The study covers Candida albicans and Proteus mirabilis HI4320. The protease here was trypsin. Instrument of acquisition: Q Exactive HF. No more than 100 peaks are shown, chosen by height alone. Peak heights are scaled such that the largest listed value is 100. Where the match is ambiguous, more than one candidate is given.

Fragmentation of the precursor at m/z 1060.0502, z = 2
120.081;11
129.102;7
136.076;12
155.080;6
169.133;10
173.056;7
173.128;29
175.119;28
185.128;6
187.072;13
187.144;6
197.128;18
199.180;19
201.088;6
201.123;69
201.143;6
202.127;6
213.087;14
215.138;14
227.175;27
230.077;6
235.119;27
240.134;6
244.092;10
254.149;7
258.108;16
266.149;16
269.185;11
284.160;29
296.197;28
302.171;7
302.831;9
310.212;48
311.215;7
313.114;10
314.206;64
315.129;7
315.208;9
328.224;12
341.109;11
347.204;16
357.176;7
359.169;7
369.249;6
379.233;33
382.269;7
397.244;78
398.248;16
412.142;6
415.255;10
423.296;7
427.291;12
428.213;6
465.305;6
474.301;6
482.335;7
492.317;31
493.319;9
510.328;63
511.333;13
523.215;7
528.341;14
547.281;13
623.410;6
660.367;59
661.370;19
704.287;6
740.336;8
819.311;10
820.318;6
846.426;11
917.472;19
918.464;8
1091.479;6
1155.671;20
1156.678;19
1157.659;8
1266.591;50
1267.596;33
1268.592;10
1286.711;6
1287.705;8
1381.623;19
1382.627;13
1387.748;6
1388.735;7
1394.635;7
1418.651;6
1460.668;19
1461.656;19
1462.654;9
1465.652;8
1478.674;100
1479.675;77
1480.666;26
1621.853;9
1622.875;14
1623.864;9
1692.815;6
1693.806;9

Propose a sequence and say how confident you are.
SLLLTIPN[Deamidated]GYEAADIAETAR (very high, 99%)

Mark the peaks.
{"136.076": "immonium Y", "173.056": "internal N[Deamidated]G", "173.128": "a(2)+", "175.119": "y(1)+", "185.128": "internal IA", "187.072": "internal AD", "187.144": "internal LT-CO", "197.128": "internal LT-H2O", "199.180": "internal LL-CO", "201.088": "internal EA", "201.123": "b(2)+", "202.127": "b(2)+ iso1", "213.087": "internal PN[Deamidated]", "215.138": "internal LT", "227.175": "internal LL", "258.108": "internal AAD", "296.197": "b(3)-H2O+", "310.212": "internal LLT-H2O", "311.215": "internal LLT-H2O iso1", "314.206": "b(3)+", "315.208": "b(3)+ iso1", "328.224": "internal LLT", "347.204": "y(3)+", "427.291": "b(4)+", "510.328": "b(5)-H2O+", "511.333": "b(5)-H2O+ iso1", "528.341": "b(5)+", "547.281": "y(5)+", "623.410": "b(6)-H2O+", "660.367": "y(6)+", "661.370": "y(6)+ iso1", "846.426": "y(8)+", "917.472": "y(9)+", "1266.591": "y(12)+", "1267.596": "y(12)+ iso1", "1268.592": "y(12)+ iso2", "1381.623": "y(13)+", "1382.627": "y(13)+ iso1", "1460.668": "y(14)-H2O+", "1461.656": "y(14)-NH3+", "1462.654": "y(14)-NH3+ iso1", "1478.674": "y(14)+", "1479.675": "y(14)+ iso1", "1480.666": "y(14)+ iso2", "1692.815": "y(16)+", "1693.806": "y(16)+ iso1"}